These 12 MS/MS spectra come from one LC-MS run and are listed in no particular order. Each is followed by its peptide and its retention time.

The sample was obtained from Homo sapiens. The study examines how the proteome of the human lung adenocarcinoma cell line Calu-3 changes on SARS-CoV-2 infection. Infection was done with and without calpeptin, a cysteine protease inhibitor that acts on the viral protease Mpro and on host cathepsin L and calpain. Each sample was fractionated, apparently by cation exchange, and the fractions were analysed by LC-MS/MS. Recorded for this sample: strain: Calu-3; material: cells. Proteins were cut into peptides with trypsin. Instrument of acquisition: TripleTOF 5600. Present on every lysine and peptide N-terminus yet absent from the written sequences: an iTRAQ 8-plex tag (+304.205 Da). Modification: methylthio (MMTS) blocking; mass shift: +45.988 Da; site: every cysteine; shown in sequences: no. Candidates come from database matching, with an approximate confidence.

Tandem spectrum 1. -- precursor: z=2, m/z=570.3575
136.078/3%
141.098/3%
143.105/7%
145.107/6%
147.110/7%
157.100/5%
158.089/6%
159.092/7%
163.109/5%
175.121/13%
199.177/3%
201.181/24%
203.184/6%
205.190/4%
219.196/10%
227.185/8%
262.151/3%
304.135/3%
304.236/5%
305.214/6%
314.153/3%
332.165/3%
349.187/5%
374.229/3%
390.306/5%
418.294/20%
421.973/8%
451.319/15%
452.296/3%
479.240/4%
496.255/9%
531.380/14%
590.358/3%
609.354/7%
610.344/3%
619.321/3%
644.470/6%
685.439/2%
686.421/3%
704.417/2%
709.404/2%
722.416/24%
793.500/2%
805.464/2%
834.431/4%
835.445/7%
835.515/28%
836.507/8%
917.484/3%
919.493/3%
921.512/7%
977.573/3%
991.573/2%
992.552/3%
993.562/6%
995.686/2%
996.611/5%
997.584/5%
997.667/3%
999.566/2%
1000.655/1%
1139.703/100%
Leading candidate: ILIFSSR
P(correct): 0.99
Fragment annotation: {"y(1)": 175.12, "y(2)": 262.15, "tag ion": 305.21, "y(3)": 349.19, "a(1)": 390.31, "b(1)": 418.29, "y(4)": 496.26, "b(2)": 531.38, "b(3)": 644.47, "y(6)-H2O": 704.42, "y(6)": 722.42}
tR = 52.6 min

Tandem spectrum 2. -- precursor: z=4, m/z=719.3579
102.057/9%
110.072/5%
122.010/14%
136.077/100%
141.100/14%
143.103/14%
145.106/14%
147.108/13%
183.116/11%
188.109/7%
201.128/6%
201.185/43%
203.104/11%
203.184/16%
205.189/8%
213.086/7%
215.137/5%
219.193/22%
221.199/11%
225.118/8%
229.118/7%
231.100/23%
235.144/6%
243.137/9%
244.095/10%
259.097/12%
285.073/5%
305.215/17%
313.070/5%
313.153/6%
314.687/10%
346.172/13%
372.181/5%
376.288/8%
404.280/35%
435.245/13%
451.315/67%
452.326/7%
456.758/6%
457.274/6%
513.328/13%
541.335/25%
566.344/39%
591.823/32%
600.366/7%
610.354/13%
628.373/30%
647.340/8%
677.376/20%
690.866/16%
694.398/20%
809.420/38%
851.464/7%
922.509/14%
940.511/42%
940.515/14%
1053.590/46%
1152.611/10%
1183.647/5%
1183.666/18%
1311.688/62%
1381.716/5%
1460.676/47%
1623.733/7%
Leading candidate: VHSPSGALEECYVTEIDQDK
P(correct): 0.99
Fragment annotation: {"H immonium": 110.07, "Y immonium": 136.08, "int ID": 229.12, "b(3)++": 314.69, "a(1)": 376.29, "b(1)": 404.28, "b(6)++": 435.25, "y(1)": 451.32, "b(2)": 541.34, "y(2)": 566.34, "b(9)++": 591.82, "a(3)": 600.37, "b(3)-H2O": 610.35, "b(3)": 628.37, "b(10)-H2O++": 647.34, "y(3)-NH3": 677.38, "y(3)": 694.40, "y(4)": 809.42, "b(6)-H2O": 851.46, "y(5)": 922.51, "b(7)": 940.52, "b(8)": 1053.59, "y(7)": 1152.61, "b(10)": 1311.69, "b(11)": 1460.68, "b(12)": 1623.73}
tR = 52.5 min

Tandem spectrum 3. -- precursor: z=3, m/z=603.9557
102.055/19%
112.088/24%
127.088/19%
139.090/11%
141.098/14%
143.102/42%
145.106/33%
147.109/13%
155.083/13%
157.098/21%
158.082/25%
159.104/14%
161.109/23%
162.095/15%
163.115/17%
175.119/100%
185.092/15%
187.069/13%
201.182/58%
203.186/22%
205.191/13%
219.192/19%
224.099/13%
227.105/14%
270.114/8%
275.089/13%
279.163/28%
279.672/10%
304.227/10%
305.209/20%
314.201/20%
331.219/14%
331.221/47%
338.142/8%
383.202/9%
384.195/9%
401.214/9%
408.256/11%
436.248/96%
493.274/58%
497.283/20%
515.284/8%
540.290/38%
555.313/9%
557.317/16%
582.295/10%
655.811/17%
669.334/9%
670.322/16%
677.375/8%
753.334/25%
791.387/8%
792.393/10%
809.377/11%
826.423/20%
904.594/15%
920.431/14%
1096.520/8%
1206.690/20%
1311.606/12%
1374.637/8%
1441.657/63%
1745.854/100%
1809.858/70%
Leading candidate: MGPSGGEGM[+15.9949]EPERR
P(correct): 0.99
Fragment annotation: {"E immonium": 102.06, "R-NH3 immonium": 112.09, "y(1)": 175.12, "y(4)++": 279.16, "tag ion": 305.21, "y(2)": 331.22, "int PER": 383.20, "a(1)": 408.26, "b(1)": 436.25, "b(2)": 493.27, "y(4)-NH3": 540.29, "y(4)": 557.32, "y(5)-NH3": 669.33, "b(6)": 791.39, "b(13)-H2O++": 809.38, "b(7)": 920.43, "precursor": 1809.86}
tR = 24.8 min

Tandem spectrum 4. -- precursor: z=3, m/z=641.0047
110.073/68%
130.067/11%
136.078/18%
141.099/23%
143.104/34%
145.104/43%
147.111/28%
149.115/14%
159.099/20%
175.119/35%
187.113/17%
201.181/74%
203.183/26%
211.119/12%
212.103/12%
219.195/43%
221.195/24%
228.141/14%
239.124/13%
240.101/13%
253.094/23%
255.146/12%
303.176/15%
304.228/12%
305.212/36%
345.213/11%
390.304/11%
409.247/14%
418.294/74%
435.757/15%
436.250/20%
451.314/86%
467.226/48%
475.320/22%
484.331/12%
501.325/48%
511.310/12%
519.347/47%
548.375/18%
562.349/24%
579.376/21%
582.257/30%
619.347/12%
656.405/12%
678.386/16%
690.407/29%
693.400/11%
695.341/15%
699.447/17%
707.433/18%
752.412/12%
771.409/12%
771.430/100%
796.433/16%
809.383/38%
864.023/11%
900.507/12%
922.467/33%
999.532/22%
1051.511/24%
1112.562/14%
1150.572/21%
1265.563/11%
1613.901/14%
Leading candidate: LTHDVELNLDYER
P(correct): 0.99
Fragment annotation: {"H immonium": 110.07, "Y immonium": 136.08, "y(1)": 175.12, "int HD": 253.09, "tag ion": 305.21, "a(1)": 390.30, "b(1)": 418.29, "b(5)++": 435.76, "y(3)": 467.23, "b(2)": 519.35, "y(4)": 582.26, "b(3)": 656.41, "y(5)": 695.34, "b(4)": 771.43, "y(6)": 809.38, "y(7)": 922.47, "b(6)": 999.53, "y(8)": 1051.51, "y(9)": 1150.57}
tR = 46.1 min

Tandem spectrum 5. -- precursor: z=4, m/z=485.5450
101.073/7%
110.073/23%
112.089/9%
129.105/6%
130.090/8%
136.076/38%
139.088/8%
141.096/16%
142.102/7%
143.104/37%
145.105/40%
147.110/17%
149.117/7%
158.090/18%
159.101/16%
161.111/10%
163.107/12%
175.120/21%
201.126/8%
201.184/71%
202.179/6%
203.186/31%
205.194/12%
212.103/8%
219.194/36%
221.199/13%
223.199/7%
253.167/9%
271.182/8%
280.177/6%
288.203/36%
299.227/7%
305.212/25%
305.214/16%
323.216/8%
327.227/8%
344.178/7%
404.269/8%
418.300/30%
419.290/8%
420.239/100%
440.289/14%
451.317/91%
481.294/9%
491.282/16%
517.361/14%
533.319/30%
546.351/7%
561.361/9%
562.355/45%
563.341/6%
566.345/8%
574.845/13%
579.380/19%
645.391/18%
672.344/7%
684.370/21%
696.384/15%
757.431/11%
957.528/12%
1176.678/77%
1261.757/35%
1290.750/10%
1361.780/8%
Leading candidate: DLYIRPNIAQK
P(correct): 0.99
Fragment annotation: {"Y immonium": 136.08, "tag ion": 305.21, "b(1)": 420.24, "y(1)": 451.32, "precursor-NH3++++": 481.29, "b(2)": 533.32, "y(2)-NH3": 562.36, "y(2)": 579.38, "b(8)++": 645.39, "b(3)": 696.38, "b(7)": 1176.68}
tR = 40.9 min

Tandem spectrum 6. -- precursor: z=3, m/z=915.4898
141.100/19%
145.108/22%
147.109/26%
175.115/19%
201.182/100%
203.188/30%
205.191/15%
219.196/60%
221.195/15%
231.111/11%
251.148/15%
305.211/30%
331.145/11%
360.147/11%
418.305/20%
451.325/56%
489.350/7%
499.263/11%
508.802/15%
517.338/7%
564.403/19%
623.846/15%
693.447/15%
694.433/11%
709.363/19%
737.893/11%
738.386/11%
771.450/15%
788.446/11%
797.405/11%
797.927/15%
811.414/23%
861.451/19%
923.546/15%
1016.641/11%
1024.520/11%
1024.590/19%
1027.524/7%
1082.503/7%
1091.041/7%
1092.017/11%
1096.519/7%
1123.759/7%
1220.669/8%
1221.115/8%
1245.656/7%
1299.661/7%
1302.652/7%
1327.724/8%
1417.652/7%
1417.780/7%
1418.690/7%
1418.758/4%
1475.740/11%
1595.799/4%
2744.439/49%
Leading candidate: IVDRIDNDGDGFVTTEELK
P(correct): 0.99
Fragment annotation: {"b(1)": 418.31, "y(1)": 451.33, "int RIDN": 499.26, "b(6)++": 508.80, "y(2)": 564.40, "y(3)": 693.45, "b(10)++": 709.36, "b(12)++": 811.41, "y(5)": 923.55, "y(6)": 1024.59, "b(17)-NH3++": 1082.50, "b(17)++": 1091.04, "b(8)": 1245.66, "y(9)": 1327.72}
tR = 51.0 min

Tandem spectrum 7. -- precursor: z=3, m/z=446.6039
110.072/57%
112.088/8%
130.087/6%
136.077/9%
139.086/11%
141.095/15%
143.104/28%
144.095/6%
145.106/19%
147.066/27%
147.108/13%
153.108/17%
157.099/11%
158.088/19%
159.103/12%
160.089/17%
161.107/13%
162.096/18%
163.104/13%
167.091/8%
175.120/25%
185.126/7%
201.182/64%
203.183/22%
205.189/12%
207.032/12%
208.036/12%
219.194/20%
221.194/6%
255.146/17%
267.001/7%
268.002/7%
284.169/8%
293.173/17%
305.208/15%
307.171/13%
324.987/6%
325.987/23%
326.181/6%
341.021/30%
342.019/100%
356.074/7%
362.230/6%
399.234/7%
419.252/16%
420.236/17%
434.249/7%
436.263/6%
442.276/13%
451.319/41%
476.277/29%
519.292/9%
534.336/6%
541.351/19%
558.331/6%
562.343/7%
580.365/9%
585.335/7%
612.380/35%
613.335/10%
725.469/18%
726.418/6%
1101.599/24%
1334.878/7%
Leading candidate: NGHLAVVAPR
P(correct): 0.99
Fragment annotation: {"H immonium": 110.07, "R-NH3 immonium": 112.09, "y(1)": 175.12, "y(2)-NH3": 255.15, "b(3)++": 307.17, "y(3)-NH3": 326.18, "b(5)++": 399.23, "b(1)": 419.25, "y(4)": 442.28, "b(2)": 476.28, "y(5)": 541.35, "a(3)": 585.34, "y(6)": 612.38, "b(3)": 613.34, "y(7)": 725.47, "b(4)": 726.42}
tR = 29.9 min

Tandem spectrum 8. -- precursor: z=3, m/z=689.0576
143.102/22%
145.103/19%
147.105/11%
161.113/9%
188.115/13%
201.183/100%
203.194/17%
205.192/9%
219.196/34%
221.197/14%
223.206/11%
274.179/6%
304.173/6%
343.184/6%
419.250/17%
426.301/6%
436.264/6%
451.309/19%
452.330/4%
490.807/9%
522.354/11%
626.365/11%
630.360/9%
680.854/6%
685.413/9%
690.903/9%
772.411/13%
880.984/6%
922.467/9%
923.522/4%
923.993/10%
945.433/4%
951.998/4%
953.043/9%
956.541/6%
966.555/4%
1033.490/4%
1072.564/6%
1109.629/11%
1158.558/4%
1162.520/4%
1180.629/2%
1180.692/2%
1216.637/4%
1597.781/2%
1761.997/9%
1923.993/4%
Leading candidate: NKEEAAEYAK
P(correct): 0.99
Fragment annotation: {"b(1)": 419.25, "b(3)++": 490.81, "y(2)": 522.35, "b(6)++": 626.37, "y(3)": 685.41, "b(8)++": 772.41, "y(6)": 956.54, "b(4)": 1109.63, "b(5)": 1180.69}
tR = 31.4 min

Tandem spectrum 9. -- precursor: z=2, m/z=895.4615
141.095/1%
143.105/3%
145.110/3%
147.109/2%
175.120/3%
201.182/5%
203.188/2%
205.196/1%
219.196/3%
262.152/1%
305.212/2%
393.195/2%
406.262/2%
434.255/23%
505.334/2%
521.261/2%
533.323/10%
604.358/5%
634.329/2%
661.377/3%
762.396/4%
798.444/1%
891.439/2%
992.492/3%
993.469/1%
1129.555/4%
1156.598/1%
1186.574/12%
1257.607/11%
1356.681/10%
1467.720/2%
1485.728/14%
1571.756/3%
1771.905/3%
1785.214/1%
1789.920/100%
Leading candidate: EVAGHTEQLQMSR
P(correct): 0.99
Fragment annotation: {"y(1)": 175.12, "y(2)": 262.15, "tag ion": 305.21, "y(3)": 393.20, "a(1)": 406.26, "b(1)": 434.26, "a(2)": 505.33, "b(2)": 533.32, "b(3)": 604.36, "y(5)": 634.33, "b(4)": 661.38, "y(6)": 762.40, "b(5)": 798.44, "y(7)": 891.44, "y(8)": 992.49, "y(9)": 1129.56, "b(8)": 1156.60, "y(10)": 1186.57, "y(11)": 1257.61, "y(12)": 1356.68, "precursor": 1789.92}
tR = 32.3 min

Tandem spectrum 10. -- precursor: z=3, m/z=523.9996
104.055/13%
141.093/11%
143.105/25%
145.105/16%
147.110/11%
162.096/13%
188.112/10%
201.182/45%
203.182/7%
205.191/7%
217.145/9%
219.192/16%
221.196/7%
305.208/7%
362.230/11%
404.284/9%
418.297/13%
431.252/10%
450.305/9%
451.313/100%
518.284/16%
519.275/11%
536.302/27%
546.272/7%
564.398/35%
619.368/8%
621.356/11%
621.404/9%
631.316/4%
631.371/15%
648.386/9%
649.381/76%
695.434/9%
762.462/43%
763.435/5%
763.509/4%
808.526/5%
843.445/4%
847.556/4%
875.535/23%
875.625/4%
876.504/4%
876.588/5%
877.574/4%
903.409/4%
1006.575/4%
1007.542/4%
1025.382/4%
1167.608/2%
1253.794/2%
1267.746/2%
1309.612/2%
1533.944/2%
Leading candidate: GSSLLLMLK
P(correct): 0.99
Fragment annotation: {"M immonium": 104.06, "tag ion": 305.21, "b(1)": 362.23, "b(2)-H2O": 431.25, "y(1)": 451.31, "b(3)-H2O": 518.28, "b(3)": 536.30, "y(2)": 564.40, "b(4)-H2O": 631.37, "b(4)": 649.38, "y(3)": 695.43, "b(5)": 762.46, "y(4)": 808.53, "b(6)": 875.54, "b(7)": 1006.58}
tR = 56.5 min

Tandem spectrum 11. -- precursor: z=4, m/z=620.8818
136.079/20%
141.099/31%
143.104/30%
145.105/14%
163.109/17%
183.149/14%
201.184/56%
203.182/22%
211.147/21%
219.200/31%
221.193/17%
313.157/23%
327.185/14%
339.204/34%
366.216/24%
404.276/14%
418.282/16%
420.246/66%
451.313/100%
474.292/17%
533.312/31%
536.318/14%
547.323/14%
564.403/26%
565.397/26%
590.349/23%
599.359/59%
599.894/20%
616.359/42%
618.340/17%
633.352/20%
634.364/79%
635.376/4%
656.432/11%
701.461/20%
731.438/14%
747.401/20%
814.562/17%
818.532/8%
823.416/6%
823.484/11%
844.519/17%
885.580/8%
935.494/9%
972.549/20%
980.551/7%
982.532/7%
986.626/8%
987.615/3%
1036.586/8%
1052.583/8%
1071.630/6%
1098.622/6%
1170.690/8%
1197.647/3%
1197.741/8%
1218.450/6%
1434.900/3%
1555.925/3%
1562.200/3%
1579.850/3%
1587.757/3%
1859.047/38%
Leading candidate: DITPLQVVLPNTALHLK
P(correct): 0.99
Fragment annotation: {"int PLQ": 339.20, "b(1)": 420.25, "y(1)": 451.31, "y(2)": 564.40, "y(8)++": 599.36, "b(3)-H2O": 616.36, "b(3)": 634.36, "y(3)": 701.46, "b(4)": 731.44, "b(5)": 844.52, "y(5)": 885.58, "b(6)": 972.55, "y(6)": 986.63, "b(7)": 1071.63, "b(8)": 1170.69, "y(8)": 1197.74}
tR = 57.4 min

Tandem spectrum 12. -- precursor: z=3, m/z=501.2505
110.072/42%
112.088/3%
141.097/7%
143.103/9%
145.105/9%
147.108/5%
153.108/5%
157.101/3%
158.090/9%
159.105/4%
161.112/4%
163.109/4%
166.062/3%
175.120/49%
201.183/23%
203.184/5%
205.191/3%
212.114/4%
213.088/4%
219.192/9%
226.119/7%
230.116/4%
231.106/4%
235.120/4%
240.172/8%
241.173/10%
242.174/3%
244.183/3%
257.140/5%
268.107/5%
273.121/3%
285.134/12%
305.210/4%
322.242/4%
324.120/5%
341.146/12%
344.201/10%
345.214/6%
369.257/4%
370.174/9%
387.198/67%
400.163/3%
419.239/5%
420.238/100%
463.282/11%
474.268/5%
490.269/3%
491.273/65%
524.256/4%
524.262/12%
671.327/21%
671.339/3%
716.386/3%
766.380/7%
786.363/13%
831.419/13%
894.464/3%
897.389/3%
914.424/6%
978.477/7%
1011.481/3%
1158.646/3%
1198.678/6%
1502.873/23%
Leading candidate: DAPQDFHPDR
P(correct): 0.99
Fragment annotation: {"H immonium": 110.07, "R-NH3 immonium": 112.09, "y(1)-NH3": 158.09, "y(1)": 175.12, "int PD": 213.09, "int PQ": 226.12, "int HP": 235.12, "int FH-CO": 257.14, "y(2)-NH3": 273.12, "int FH": 285.13, "tag ion": 305.21, "int PQD": 341.15, "y(3)-NH3": 370.17, "y(3)": 387.20, "int DFH": 400.16, "b(1)": 420.24, "a(2)": 463.28, "b(2)": 491.27, "y(4)": 524.26, "y(5)": 671.33, "b(4)": 716.39, "y(6)": 786.36, "b(5)": 831.42, "y(7)-NH3": 897.39, "y(7)": 914.42, "b(6)": 978.48, "y(8)": 1011.48}
tR = 29.2 min